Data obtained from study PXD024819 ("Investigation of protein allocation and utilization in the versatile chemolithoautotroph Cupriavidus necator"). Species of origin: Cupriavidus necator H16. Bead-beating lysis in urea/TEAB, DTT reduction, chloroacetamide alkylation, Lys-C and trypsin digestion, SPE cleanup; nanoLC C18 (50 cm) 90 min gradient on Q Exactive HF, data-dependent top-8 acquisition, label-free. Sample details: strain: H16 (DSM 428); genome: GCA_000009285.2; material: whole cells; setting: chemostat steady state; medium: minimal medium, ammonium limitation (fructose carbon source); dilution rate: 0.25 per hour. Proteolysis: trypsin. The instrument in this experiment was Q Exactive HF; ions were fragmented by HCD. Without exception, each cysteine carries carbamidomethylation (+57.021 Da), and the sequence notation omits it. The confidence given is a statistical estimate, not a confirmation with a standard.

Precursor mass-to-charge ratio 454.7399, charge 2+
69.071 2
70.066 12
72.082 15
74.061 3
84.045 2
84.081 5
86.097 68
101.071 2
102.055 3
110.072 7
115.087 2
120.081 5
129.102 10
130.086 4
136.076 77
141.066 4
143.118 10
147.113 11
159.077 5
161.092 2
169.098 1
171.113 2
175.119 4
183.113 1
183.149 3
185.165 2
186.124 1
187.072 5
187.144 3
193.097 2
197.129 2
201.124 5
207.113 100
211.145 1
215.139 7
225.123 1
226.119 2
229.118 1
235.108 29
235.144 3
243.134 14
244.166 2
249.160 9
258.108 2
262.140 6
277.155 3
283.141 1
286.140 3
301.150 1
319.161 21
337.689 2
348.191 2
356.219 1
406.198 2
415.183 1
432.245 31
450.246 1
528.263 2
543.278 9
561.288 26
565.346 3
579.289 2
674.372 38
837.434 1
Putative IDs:
1. AYIEIGDK - 0.99
Monoisotopic mass: 907.4651 Da
Precursor error: +0.2 ppm
Share of listed intensity explained: 82%
Species: Cupriavidus necator
Observed mass: 907.465 Da
Peak identities: Imm-E-H2O at 84.045, Imm-K-NH3 at 84.081, Imm-L/I at 86.097, Imm-E at 102.055, y1-H2O at 129.102, y1-NH3 at 130.086, Imm-Y at 136.076, int IG-CO at 143.118, y1 at 147.113, int IG at 171.113, a2 at 207.113, int IE-CO at 215.139, int IE-H2O at 225.123, b2 at 235.108, int IE at 243.134, int YI-CO at 249.160, y2 at 262.140, int YI at 277.155, int IGD at 286.140, y3-H2O at 301.150, y3 at 319.161, y6^2+ at 337.689, b3 at 348.191, int IEI at 356.219, int YIE at 406.198, int EIGD at 415.183, y4 at 432.245, y5-H2O at 543.278, y5 at 561.288, y6 at 674.372, y7 at 837.434